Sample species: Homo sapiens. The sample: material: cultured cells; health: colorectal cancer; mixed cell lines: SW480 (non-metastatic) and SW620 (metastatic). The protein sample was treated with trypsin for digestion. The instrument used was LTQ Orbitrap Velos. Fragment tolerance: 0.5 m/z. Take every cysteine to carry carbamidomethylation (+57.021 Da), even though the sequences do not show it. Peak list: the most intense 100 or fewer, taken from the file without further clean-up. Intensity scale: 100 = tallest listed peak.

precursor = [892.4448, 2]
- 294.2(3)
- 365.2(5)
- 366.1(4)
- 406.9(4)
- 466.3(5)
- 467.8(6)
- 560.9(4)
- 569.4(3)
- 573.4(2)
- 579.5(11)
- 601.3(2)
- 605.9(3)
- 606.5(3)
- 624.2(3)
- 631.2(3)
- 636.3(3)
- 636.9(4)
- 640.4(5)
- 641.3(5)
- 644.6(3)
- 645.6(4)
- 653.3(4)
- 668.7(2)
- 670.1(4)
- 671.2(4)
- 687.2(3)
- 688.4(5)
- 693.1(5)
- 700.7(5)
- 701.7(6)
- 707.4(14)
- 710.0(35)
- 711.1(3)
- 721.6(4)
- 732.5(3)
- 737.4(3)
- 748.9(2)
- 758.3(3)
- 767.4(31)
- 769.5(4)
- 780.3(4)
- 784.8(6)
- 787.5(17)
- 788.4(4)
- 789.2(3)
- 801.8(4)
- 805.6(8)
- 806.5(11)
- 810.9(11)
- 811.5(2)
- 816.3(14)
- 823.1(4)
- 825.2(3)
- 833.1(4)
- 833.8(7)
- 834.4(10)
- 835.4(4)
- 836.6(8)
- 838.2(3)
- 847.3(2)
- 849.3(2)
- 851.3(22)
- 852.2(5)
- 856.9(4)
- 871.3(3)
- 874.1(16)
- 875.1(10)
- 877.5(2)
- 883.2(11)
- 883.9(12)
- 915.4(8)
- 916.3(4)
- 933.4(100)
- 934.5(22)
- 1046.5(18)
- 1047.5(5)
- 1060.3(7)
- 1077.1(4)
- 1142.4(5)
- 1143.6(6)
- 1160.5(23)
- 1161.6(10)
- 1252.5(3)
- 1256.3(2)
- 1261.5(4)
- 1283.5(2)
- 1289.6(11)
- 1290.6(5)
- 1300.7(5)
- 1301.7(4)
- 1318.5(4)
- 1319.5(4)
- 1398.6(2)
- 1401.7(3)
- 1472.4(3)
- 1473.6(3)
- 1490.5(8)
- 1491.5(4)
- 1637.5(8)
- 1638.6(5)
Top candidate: YSDEENLPEKLTAFK, 99%
PTMs: none
Chemical formula: C80H122N18O28
Theoretical neutral mass: 1782.8676 Da
Share of listed intensity explained: 57%
Cleavages seen: 14 of 14
Measured neutral mass: 1782.875 Da
Residues whose order the peaks leave open: none
Fragment annotation: 294.2 y2; 365.2 y3; 466.3 y4; 579.5 y5; 624.2 b5; 707.4 y6; 710.0 y12^2; 767.4 y13^2; 810.9 y14^2; 834.4 b7-NH3; 835.4 b7-NH3 iso1; 836.6 y7; 851.3 b7; 852.2 b7 iso1; 883.2 prec-H2O^2; 915.4 y8-H2O; 933.4 y8; 934.5 y8 iso1; 1046.5 y9; 1047.5 y9 iso1; 1060.3 b9-NH3; 1143.6 y10-NH3; 1160.5 y10; 1161.6 y10 iso1; 1289.6 y11; 1318.5 b11; 1319.5 b11 iso1; 1490.5 b13; 1491.5 b13 iso1; 1637.5 b14; 1638.6 b14 iso1